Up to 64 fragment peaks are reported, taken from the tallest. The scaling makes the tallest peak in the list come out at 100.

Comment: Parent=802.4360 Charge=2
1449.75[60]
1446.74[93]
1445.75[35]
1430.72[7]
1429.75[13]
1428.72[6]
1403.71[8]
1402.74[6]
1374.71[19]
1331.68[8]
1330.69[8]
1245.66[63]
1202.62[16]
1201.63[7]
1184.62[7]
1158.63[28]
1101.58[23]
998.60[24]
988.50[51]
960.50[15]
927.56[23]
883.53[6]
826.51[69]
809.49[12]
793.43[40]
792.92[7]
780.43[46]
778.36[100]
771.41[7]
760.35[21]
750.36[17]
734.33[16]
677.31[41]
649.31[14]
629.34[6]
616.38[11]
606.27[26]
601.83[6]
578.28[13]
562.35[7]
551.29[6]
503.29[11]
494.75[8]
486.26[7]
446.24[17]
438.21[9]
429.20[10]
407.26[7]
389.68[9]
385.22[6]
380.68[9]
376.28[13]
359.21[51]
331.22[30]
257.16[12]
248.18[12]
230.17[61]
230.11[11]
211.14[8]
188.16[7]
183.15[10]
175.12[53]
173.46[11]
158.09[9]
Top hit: (+229.16)-ESC(+57.02)ATPILTQVR
Probability: 0.99
PTMs: a TMT 6/10/11-plex tag on the N-terminus and carbamidomethylation on C3 | Elemental formula: C65[13C]4H119N18[15N]O22S | Monoisotopic mass: 1602.8602 Da | Precursor mass error: -1.7 ppm | Matched intensity: 68% | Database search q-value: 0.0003 | Observed mass: 1602.857 Da
What each peak is: 158.09 [y1-17], 175.12 [y1], 183.15 [PI-28 internal], 211.14 [PI internal], 230.11 [TQ internal], 230.17 [whole tag], 257.16 [y2-17], 331.22 [a1], 359.21 [b1], 385.22 [y3-17], 446.24 [b2], 486.26 [y4-17], 503.29 [y4], 578.28 [a3], 606.27 [b3], 616.38 [y5], 649.31 [a4], 677.31 [b4], 750.36 [a5], 760.35 [b5-18], 778.36 [b5], 793.43 [precursor-18^2+], 809.49 [y7-17], 826.51 [y7], 927.56 [y8], 960.50 [a7], 988.50 [b7], 998.60 [y9], 1101.58 [b8], 1158.63 [y10], 1184.62 [b9-18], 1202.62 [b9], 1245.66 [y11], 1330.69 [b10], 1331.68 [b10 isotope], 1429.75 [b11]

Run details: Taxon: Arabidopsis thaliana. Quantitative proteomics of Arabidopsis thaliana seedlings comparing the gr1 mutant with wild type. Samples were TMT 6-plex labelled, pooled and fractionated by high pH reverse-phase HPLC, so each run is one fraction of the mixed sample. Conditions of this sample: material: seedling. Digestion: trypsin. Acquired on Q Exactive with HCD.